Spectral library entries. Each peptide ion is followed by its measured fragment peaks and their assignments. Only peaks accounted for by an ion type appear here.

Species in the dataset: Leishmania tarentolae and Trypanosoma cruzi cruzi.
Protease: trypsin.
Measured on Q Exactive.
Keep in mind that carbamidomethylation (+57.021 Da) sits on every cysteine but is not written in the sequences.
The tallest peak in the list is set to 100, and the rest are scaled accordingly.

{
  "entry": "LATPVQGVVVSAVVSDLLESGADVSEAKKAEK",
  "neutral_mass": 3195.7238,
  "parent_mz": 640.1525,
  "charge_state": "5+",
  "mz": [243.134, 258.144, 268.165, 286.176, 325.188, 357.214, 588.318, 616.827, 649.370, 660.341, 667.378, 674.425, 715.859, 724.865, 748.440, 766.449, 781.408, 847.507, 865.512, 890.494, 895.463, 938.979, 988.516, 989.561, 1038.043, 1104.599, 1117.095, 1232.662, 1319.705],
  "intensity": [11, 26, 10, 16, 14, 22, 15, 27, 15, 77, 23, 11, 28, 100, 20, 38, 50, 17, 27, 26, 21, 56, 38, 13, 11, 15, 12, 15, 12],
  "ion": ["internal LE", "y2-H2O", "b3-H2O", "b3", "internal PVQ", "internal VVSA", "y11++", "y12++", "b7-H2O", "y13++", "b7", "y6", "y14-H2O++", "y14++", "b8-H2O", "b8", "y15++", "b9-H2O", "b9", "y8", "y17++", "y18++", "y19++", "y9", "y20++", "y10", "y22++", "y12", "y13"]
}
Confidence in the match: secure, 99%

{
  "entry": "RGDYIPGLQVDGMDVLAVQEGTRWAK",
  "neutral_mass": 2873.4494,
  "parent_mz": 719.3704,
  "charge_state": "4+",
  "mz": [268.165, 304.095, 329.156, 396.224, 419.122, 492.219, 577.309, 605.303, 610.319, 629.850, 679.384, 736.896, 757.390, 759.378, 830.927, 844.467, 847.439, 872.462, 888.440, 937.974, 972.525, 975.499, 992.999, 993.492, 1000.519, 1002.002, 1074.569, 1135.585, 1145.606, 1258.687, 1472.774],
  "intensity": [10, 6, 16, 27, 11, 34, 36, 100, 7, 8, 8, 11, 7, 75, 30, 20, 16, 40, 50, 35, 9, 28, 7, 18, 27, 13, 24, 6, 36, 23, 7],
  "ion": ["internal IPG", "internal DGM", "b3", "internal PGLQ", "internal DGMD", "b4", "a5", "b5", "internal PGLQVD", "y11++", "y12++", "y13++", "y21+++", "b7", "y15++", "a8", "y7", "b8", "y16++", "y17++", "a9", "y8", "y18-H2O++", "y18-NH3++", "b9", "y18++", "y9", "y21++", "y10", "y11", "y13"]
}
Confidence in the match: secure, 99%

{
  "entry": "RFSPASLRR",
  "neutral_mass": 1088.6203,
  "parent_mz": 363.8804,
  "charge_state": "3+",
  "mz": [86.097, 112.087, 120.081, 175.119, 235.627, 304.180, 350.213, 357.875, 358.206, 373.198, 391.208, 393.735, 427.276, 467.266, 514.309, 559.296, 585.349],
  "intensity": [52, 36, 28, 95, 21, 16, 17, 25, 74, 17, 100, 20, 17, 70, 62, 23, 24],
  "ion": ["imm. L/I", "imm. R-NH3", "imm. F", "y1", "b4-H2O++", "b2", "y6++", "p-H2O+++", "p-NH3+++", "b3-H2O", "b3", "y7++", "y3-NH3", "y8++", "y4-NH3", "b5", "y5-NH3"]
}
Confidence in the match: secure, 99%

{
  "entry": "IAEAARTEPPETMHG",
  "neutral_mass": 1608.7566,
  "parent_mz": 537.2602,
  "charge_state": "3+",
  "mz": [157.133, 185.128, 213.098, 344.138, 445.181, 574.233, 648.804, 671.279, 704.314, 713.321, 748.843, 768.327, 842.439],
  "intensity": [46, 39, 100, 15, 7, 7, 16, 12, 10, 36, 47, 35, 15],
  "ion": ["a2", "b2", "y2", "y3", "y4", "y5", "y12++", "y6", "y13-H2O++", "y13++", "y14++", "y7", "b8"]
}
Confidence in the match: secure, 99%